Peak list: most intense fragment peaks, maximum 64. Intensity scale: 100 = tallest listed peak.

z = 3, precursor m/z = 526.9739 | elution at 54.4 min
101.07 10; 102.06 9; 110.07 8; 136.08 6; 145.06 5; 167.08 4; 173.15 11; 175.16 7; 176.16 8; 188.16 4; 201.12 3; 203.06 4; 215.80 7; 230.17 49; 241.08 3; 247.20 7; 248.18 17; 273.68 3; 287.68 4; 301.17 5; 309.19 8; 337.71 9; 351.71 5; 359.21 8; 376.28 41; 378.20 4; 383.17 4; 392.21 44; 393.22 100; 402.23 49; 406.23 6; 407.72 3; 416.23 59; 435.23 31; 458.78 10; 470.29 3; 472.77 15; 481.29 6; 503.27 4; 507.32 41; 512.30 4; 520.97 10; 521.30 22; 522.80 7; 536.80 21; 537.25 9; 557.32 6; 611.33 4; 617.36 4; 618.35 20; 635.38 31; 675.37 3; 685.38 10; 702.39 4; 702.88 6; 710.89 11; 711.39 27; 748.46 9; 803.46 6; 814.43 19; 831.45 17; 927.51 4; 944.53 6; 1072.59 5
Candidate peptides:
1. (+229.16)-RTSQEIQMK(+229.16) [low, 50%]
2. (+229.16)-RTSQELQMK(+229.16) [low, 50%]
I/L variants: identical fragment masses.
Observed mass: 1577.900 Da
Peak labels for the leading candidate:
416.23,b5++
230.17,tag ion
507.32,y2+
376.28,y1+
635.38,y3+
521.30,parent-NH3+++
536.80,b7++
618.35,y3-NH3+
814.43,b5-NH3+
831.45,b5+
472.77,b6++
685.38,b4-NH3+
101.07,Imm-Q
520.97,parent-H2O+++
748.46,y4+
102.06,Imm-E
557.32,b3-NH3+
803.46,a5+
944.53,b6+
1072.59,b7+
351.71,b4++
287.68,b3++
617.36,y3-H2O+
927.51,b6-NH3+
407.72,b5-NH3++
470.29,b2-NH3+

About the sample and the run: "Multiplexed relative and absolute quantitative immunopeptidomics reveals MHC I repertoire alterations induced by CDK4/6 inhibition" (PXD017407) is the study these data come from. The sample was prepared from Homo sapiens. Sample conditions: strain: SK-MEL-28; material: cultured cells; extract: MHC class I immunoprecipitated peptides. Protease for the digest: trypsin. The fragmentation method was HCD, and the measurements were made on Q Exactive HF.